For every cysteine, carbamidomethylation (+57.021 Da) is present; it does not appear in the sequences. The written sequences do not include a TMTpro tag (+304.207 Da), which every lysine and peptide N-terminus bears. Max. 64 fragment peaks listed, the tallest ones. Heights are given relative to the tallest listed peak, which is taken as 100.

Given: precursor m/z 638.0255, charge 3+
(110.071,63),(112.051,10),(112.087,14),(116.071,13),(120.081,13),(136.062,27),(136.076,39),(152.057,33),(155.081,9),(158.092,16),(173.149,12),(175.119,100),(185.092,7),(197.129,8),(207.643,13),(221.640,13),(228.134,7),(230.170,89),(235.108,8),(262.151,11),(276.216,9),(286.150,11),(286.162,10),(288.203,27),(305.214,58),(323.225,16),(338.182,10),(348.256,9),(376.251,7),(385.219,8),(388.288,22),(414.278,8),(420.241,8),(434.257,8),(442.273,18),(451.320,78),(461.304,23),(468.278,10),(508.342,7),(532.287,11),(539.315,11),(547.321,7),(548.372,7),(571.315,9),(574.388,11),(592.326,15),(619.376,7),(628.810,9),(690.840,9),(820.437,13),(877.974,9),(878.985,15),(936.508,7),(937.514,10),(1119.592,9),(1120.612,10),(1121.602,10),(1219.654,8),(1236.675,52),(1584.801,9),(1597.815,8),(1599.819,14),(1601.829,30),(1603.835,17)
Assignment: ATDLDQEVKER
Certainty: probable
PTMs: only the fixed ones; Chemical formula: C69[13C]14H140N18[15N]4O28; Calculated mass: 1911.0559 Da; Mass error: -0.6 ppm; Cleavages seen: 4 of 10; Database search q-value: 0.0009; Protein: Cullin-associated NEDD8-dissociated protein 2 (CAND2, O75155); Protein positions: 580-590; Neutral mass: 1911.055 Da; Order not shown by the fragments: T2-D3, L4-D5, Q6-E10
Peak assignments:
| m/z | ion |
|---|---|
| 175.119 | y1 |
| 376.251 | b1 |
| 592.326 | b3 |
| 820.437 | b5 |
| 158.092 | y1-NH3 |
| 286.150 | y2-H2O |
| 348.256 | a1 |
| 112.087 | imm R-NH3 |
| 305.214 | tag ion |

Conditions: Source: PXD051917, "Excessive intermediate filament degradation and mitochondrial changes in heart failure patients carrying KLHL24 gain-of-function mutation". Taxon: Homo sapiens. Protease: trypsin. Spectra were recorded on Orbitrap Exploris 480 using HCD fragmentation.